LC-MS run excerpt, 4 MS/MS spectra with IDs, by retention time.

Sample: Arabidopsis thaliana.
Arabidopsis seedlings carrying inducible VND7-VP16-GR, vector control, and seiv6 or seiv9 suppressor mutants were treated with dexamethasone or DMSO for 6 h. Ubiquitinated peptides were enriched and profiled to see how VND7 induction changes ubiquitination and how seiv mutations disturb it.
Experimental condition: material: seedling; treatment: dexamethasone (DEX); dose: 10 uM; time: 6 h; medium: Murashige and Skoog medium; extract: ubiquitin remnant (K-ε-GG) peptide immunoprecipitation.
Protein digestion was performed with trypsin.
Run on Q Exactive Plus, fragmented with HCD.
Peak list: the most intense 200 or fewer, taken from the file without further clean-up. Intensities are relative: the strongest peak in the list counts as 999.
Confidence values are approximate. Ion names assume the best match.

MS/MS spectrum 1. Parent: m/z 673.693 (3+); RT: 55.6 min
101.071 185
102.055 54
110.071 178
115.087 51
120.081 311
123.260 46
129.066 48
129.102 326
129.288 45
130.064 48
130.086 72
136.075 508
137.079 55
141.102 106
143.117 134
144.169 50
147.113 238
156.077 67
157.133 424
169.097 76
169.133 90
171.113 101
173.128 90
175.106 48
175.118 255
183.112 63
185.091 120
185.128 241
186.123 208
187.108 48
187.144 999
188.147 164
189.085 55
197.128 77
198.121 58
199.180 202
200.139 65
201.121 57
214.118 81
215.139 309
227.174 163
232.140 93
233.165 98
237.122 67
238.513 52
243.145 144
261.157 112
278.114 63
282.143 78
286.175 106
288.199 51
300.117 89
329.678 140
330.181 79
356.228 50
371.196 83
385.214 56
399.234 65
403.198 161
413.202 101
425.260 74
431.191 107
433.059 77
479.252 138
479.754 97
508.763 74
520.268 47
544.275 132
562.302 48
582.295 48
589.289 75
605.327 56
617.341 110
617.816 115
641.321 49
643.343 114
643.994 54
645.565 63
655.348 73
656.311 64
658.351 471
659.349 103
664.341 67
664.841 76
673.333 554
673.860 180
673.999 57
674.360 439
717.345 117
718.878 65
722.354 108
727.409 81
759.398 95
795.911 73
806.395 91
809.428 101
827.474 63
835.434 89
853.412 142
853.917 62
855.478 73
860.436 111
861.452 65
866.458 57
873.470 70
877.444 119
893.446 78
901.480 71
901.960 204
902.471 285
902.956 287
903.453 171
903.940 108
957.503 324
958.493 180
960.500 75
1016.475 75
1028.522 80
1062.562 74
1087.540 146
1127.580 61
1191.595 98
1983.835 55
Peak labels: 102.055: imm(E), 136.075: imm(Y), 137.079: imm(Y) 13C, 157.133: a2, 175.118: y1, 185.128: b2, 286.175: b3, 329.678: y6++, 330.181: y6++ 13C, 371.196: y7-H2O++, 479.252: y9++, 479.754: y9++ 13C, 544.275: y5-NH3, 641.321: y6-NH3, 658.351: y6, 659.349: y6 13C, 759.398: y7, 860.436: y8, 957.503: y9, 1028.522: y10, 1191.595: y11
Leading candidate: AITGEK[GG]IYAPTTPSIGER selected as M+1
Reliability: 0.99
Calculated monoisotopic mass: 2017.0480 Da
Cleavages seen: 9 of 17

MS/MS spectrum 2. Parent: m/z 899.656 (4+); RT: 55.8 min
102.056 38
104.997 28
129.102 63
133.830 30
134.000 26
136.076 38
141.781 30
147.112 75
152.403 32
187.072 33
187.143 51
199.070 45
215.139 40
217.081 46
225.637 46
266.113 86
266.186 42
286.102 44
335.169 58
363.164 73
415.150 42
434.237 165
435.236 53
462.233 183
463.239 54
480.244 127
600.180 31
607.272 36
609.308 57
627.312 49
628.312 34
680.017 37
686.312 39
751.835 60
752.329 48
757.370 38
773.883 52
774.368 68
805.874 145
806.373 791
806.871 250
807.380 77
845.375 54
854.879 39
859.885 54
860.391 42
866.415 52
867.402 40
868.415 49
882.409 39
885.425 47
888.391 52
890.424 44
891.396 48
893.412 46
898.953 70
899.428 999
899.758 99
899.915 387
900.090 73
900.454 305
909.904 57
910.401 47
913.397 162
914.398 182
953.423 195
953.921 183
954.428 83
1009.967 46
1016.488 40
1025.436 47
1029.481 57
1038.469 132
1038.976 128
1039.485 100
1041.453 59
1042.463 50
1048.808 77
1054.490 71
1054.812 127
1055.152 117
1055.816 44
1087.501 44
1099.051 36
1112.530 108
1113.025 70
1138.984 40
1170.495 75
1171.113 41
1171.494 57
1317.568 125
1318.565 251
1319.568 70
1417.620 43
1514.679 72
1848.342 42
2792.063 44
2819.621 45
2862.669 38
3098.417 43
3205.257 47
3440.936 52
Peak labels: 102.056: a1, 199.070: b2-H2O, 217.081: b2, 286.102: b3-H2O, 415.150: b4-H2O, 607.272: y5, 686.312: b13-H2O++, 751.835: y14++, 845.375: y7, 888.391: b17++, 909.904: y17++, 910.401: y17++ 13C, 953.423: y18++, 953.921: y18++ 13C, 954.428: y18++ 13C2, 1009.967: y19++, 1029.481: y9, 1038.469: y20++, 1038.976: y20++ 13C, 1039.485: y20++ 13C2, 1041.453: b9-H2O, 1042.463: b9-H2O 13C, 1054.490: y30+++, 1318.565: b12, 1319.568: b12 13C
Leading candidate: ESSEPSEAK[GG]TASAEGLSTNTGEEASAITHDETSR selected as M+2
Reliability: 0.90
Calculated monoisotopic mass: 3592.5885 Da
Cleavages seen: 11 of 33

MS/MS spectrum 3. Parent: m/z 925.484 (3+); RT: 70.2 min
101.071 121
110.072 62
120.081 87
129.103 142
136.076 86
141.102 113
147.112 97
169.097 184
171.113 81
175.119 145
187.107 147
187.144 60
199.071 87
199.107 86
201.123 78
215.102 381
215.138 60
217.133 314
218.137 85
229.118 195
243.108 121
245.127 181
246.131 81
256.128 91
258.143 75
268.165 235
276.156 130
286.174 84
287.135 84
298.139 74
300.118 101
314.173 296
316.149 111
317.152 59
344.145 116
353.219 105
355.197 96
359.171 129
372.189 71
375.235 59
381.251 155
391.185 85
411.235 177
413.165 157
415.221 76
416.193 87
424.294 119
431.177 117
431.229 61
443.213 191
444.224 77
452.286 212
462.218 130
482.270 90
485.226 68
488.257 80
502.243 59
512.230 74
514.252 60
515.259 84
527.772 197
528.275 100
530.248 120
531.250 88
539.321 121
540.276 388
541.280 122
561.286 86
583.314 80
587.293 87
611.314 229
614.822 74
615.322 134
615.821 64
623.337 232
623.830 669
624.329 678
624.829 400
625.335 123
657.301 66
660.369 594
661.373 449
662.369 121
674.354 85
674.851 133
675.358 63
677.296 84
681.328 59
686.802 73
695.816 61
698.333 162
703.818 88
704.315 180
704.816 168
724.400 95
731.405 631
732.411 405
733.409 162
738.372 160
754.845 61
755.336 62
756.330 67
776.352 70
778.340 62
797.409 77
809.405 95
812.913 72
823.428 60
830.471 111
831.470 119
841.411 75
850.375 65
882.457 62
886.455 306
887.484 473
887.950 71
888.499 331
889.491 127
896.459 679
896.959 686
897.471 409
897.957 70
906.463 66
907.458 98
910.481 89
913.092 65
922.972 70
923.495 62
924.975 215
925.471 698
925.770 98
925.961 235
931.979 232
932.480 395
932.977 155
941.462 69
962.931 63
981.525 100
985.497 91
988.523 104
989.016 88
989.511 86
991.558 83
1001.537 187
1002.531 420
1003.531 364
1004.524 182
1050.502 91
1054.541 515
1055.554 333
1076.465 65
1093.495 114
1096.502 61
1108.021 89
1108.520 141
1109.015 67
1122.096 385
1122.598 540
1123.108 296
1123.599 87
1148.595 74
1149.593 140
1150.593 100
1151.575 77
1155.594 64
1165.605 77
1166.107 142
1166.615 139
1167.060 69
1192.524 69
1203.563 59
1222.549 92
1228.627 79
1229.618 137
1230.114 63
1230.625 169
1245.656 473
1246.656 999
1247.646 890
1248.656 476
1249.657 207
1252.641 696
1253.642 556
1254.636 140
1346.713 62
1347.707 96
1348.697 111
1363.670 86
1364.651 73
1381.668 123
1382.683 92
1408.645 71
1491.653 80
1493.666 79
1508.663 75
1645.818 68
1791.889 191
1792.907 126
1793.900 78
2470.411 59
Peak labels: 129.103: y1-H2O, 147.112: y1, 187.107: a2, 215.102: b2, 256.128: int(SPA), 258.143: y2-H2O, 268.165: int(PAV), 276.156: y2, 286.174: a3, 298.139: int(VES-H2O), 314.173: b3, 316.149: int(VES), 344.145: int(DVE), 353.219: int(LAPA), 355.197: int(SPAV), 381.251: int(PAVL), 391.185: y3, 411.235: int(PAK[GG]), 415.221: a4, 431.177: int(DVES), 443.213: b4, 452.286: int(PAVLA), 462.218: y4, 482.270: int(APAK[GG]), 512.230: b5-H2O, 527.772: y10++, 528.275: y10++ 13C, 530.248: b5, 531.250: b5 13C, 540.276: int(PAK[GG]E), 541.280: int(PAK[GG]E) 13C, 561.286: y5, 698.333: b7, 738.372: int(PAK[GG]EPT), 797.409: b8, 886.455: y8, 887.950: y16-NH3++, 896.459: y16++, 896.959: y16++ 13C, 910.481: b9, 922.972: y17-H2O++, 931.979: y17++, 932.480: y17++ 13C, 932.977: y17++ 13C2, 981.525: b10, 988.523: y18++, 989.016: y18++ 13C, 989.511: y18++ 13C2, 1054.541: y10, 1122.096: y21++, 1122.598: y21++ 13C, 1123.108: y21++ 13C2, 1149.593: b12, 1150.593: b12 13C, 1155.594: y11, 1165.605: y22++, 1166.107: y22++ 13C, 1166.615: y22++ 13C2, 1252.641: y12, 1253.642: y12 13C, 1254.636: y12 13C2, 1363.670: y13-H2O, 1364.651: y13-NH3, 1381.668: y13, 1382.683: y13 13C, 1791.889: y16, 1792.907: y16 13C, 1793.900: y16 13C2
Leading candidate: VDVESPAVLAPAK[GG]EPTPAPVEVADEK selected as M+2
Reliability: 0.99
Calculated monoisotopic mass: 2771.4229 Da
Cleavages seen: 19 of 25

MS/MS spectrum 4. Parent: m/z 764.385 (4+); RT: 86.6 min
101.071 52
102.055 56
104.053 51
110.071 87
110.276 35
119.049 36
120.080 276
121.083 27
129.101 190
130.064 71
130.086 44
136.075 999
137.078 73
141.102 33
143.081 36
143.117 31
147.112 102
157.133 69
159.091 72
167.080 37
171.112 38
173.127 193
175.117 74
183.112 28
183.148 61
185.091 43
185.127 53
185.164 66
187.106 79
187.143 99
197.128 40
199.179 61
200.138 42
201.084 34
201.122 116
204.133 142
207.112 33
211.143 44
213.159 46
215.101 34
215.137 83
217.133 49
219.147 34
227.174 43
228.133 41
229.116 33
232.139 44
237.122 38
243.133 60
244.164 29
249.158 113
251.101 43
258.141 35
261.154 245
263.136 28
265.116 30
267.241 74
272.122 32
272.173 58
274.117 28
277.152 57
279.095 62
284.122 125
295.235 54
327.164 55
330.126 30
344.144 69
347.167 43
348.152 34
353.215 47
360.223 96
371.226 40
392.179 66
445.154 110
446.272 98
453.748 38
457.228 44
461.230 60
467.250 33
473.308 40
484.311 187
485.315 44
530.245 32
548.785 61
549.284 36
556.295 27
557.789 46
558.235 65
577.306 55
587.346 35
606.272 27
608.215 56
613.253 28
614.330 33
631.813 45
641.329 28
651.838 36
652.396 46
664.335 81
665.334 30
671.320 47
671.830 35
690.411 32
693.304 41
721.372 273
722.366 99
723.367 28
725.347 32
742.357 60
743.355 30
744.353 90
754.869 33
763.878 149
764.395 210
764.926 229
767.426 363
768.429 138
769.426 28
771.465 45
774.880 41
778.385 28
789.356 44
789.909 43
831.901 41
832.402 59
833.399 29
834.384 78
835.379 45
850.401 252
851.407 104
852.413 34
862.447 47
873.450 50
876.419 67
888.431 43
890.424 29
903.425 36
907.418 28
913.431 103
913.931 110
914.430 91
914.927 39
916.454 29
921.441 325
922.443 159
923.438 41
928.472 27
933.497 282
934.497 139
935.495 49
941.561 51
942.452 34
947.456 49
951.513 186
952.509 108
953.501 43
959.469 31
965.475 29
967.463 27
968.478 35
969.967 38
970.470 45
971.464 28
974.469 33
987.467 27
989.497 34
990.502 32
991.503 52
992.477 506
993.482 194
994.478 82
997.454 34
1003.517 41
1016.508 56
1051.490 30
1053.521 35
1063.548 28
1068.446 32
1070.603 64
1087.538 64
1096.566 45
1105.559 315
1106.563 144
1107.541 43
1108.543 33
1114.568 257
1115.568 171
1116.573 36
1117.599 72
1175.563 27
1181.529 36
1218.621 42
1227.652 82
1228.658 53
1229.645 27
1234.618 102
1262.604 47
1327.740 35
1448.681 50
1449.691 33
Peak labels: 102.055: imm(E), 104.053: imm(M), 129.101: y1-H2O, 130.086: y1-NH3, 136.075: imm(Y), 137.078: imm(Y) 13C, 143.081: int(AA), 147.112: y1, 157.133: int(IA-CO), 167.080: int(PS-H2O), 183.148: int(LP-CO), 185.091: int(PS), 185.127: int(IA), 187.106: y2-NH3, 199.179: int(II-CO), 201.084: int(AE), 201.122: int(DI-CO), 204.133: y2, 211.143: int(LP), 215.101: int(DV), 215.137: int(LE-CO), 227.174: int(II), 229.116: int(DI), 243.133: int(LE), 249.158: int(YL-CO), 251.101: int(SY), 272.122: int(AAE), 277.152: int(YL), 279.095: int(YD), 284.122: int(PAD), 330.126: int(DVD), 344.144: int(DDI), 348.152: int(PSY), 353.215: b3-H2O, 371.226: b3, 392.179: int(LYD), 445.154: int(DVDD), 446.272: y3, 457.228: int(DDII), 461.230: y8++, 467.250: b9-H2O++, 484.311: b4, 485.315: b4 13C, 548.785: b10-H2O++, 549.284: b10-H2O++ 13C, 557.789: b10++, 577.306: y4, 614.330: b11++, 652.396: b6, 664.335: y5, 665.334: y5 13C, 671.320: y24++++, 721.372: y6, 763.878: precursor++++, 767.426: b7, 768.429: b7 13C, 769.426: b7 13C2, 831.901: y15++, 832.402: y7-H2O, 833.399: y7-H2O 13C, 850.401: y7, 851.407: y7 13C, 852.413: y7 13C2, 903.425: y8-H2O, 913.431: y16++, 913.931: y16++ 13C, 914.430: y16++ 13C2, 914.927: y16++ 13C3, 921.441: y8, 922.443: y8 13C, 923.438: y8 13C2, 933.497: b9-H2O, 934.497: b9-H2O 13C, 935.495: b9-H2O 13C2, 951.513: b9, 952.509: b9 13C, 965.475: b17-H2O++, 969.967: y17++, 970.470: y17++ 13C, 974.469: b17++, 992.477: y9, 993.482: y9 13C, 994.478: y9 13C2, 1051.490: y18++, 1087.538: y10-H2O, 1096.566: b10-H2O, 1105.559: y10, 1106.563: y10 13C, 1114.568: b10, 1115.568: b10 13C, 1116.573: b10 13C2, 1218.621: y11, 1227.652: b11, 1228.658: b11 13C, 1448.681: y13, 1449.691: y13 13C
Leading candidate: KLELPADPSYLYDVDDIIAAEGSMK[GG]GK selected as M+2
Reliability: 0.99
Calculated monoisotopic mass: 3051.5111 Da
Cleavages seen: 20 of 26